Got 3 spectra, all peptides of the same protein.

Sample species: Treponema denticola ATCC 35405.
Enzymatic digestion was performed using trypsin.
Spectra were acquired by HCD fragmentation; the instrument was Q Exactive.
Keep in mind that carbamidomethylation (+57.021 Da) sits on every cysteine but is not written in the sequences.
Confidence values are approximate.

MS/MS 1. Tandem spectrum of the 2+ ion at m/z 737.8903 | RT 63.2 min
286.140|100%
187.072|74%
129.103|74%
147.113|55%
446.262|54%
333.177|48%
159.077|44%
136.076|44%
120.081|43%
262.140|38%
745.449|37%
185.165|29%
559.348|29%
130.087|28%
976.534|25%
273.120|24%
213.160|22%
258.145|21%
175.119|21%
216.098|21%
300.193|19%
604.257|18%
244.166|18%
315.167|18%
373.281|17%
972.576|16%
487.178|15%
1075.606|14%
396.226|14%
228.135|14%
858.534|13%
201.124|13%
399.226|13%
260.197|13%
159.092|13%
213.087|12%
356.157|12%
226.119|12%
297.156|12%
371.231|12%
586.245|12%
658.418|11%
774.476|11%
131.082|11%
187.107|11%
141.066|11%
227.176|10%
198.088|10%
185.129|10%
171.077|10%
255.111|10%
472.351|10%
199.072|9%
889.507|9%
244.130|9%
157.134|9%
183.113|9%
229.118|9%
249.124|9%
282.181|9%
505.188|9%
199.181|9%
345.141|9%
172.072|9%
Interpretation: TGNTENLSVILADK - 99%
Matched peaks:
147.113,y1+
262.140,y2+
333.177,y3+
446.262,y4+
559.348,y5+
658.418,y6+
745.449,y7+
858.534,y8+
972.576,y9+
159.077,b2+
273.120,b3+
129.103,y1-H2O+
130.087,y1-NH3+
244.130,y2-H2O+
315.167,y3-H2O+
141.066,b2-H2O+
255.111,b3-H2O+
356.157,b4-H2O+
131.082,a2+
282.181,internal-LSV-H2O
300.193,internal-LSV
345.141,internal-NTE

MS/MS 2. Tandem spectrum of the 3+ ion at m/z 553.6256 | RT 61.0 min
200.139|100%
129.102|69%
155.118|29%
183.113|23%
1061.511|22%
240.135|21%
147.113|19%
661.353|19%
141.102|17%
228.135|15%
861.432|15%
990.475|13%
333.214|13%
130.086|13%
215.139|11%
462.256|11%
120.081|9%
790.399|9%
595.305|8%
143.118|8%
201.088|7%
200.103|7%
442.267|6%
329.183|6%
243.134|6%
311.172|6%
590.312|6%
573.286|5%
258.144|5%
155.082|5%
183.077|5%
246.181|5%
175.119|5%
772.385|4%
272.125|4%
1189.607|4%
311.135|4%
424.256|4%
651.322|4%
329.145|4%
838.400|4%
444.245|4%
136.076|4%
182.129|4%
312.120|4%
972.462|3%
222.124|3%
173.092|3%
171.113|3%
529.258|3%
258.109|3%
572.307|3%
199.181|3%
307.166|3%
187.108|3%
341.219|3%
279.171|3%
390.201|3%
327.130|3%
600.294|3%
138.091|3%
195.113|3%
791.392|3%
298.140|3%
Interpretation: NIIEKAEAEAQESVK - 99%
Matched peaks:
147.113,y1+
246.181,y2+
333.214,y3+
462.256,y4+
590.312,y5+
661.353,y6+
790.399,y7+
861.432,y8+
990.475,y9+
1061.511,y10+
1189.607,y11+
595.305,y11++
228.135,b2+
341.219,b3+
129.102,y1-H2O+
130.086,y1-NH3+
444.245,y4-H2O+
572.307,y5-H2O+
573.286,y5-NH3+
772.385,y7-H2O+
972.462,y9-H2O+
200.139,a2+
173.092,internal-AE-CO
183.077,internal-AE-H2O
187.108,internal-SV
200.103,internal-AQ
201.088,internal-AE
215.139,internal-IE-CO
240.135,internal-EK-H2O
243.134,internal-IE
258.109,internal-QE
258.144,internal-EK
272.125,internal-AEA
311.135,internal-EAQ-H2O
311.172,internal-EKA-H2O
329.145,internal-EAQ
329.183,internal-EKA
442.267,internal-IEKA

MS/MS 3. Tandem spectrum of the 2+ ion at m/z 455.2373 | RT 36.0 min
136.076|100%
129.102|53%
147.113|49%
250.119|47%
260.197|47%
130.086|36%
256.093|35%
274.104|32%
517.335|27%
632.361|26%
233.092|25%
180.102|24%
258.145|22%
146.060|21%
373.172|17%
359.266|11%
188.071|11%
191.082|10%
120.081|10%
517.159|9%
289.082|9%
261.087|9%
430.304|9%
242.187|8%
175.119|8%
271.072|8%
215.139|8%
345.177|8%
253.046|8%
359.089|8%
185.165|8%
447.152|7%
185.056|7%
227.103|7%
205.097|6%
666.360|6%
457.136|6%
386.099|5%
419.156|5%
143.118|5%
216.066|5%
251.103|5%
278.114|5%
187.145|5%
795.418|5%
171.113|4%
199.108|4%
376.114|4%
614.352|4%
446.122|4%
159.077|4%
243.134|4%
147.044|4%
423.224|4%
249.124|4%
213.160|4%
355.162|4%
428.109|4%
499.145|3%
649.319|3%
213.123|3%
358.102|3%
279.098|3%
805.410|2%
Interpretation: NYDSAVLK - 99%
Matched peaks:
147.113,y1+
260.197,y2+
359.266,y3+
430.304,y4+
517.335,y5+
632.361,y6+
795.418,y7+
278.114,b2+
129.102,y1-H2O+
130.086,y1-NH3+
242.187,y2-H2O+
614.352,y6-H2O+
261.087,b2-NH3+
376.114,b3-NH3+
250.119,a2+
143.118,internal-AV-CO
159.077,internal-SA
171.113,internal-AV
185.165,internal-VL-CO
213.160,internal-VL
251.103,internal-YD-CO
256.093,internal-DSA-H2O
258.145,internal-SAV
274.104,internal-DSA
279.098,internal-YD
373.172,internal-DSAV
136.076,imm Y

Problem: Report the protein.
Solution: V-type ATP synthase subunit E (atpE, Q73MX5).

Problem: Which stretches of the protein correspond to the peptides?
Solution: NIIEKAEAEAQESVK (37-51), NYDSAVLK (98-105), TGNTENLSVILADK (118-131).

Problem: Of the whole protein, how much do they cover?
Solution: The covered part amounts to 37 of 205 residues (18%).